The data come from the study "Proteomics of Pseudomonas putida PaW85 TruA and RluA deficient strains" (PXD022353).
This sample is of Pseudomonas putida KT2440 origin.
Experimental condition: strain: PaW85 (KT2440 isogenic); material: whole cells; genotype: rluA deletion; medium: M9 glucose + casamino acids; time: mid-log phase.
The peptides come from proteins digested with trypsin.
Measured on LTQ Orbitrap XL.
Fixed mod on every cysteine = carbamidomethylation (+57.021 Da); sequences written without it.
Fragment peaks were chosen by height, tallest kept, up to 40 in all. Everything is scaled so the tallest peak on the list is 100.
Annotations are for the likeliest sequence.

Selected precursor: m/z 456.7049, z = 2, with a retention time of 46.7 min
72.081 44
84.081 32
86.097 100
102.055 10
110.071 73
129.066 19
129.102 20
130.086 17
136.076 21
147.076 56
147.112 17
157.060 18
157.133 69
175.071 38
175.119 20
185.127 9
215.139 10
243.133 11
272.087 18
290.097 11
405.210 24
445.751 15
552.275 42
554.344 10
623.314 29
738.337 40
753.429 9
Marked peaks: 102.06 Imm-E | 147.08 a2 | 157.06 b2-H2O | 175.07 b2 | 175.12 y1 | 272.09 b3-H2O | 290.10 b3 | 405.21 y3 | 552.28 y4 | 623.31 y5 | 738.34 y6
Match: SSDAFTER (99%)
Matched intensity: 39% | Backbone bonds with an ion: 5 of 7 | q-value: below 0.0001 | From protein: Chromosome partitioning protein ParA (PP_0693, Q88Q05) | Species: Pseudomonas putida | Precursor neutral mass: 911.395 Da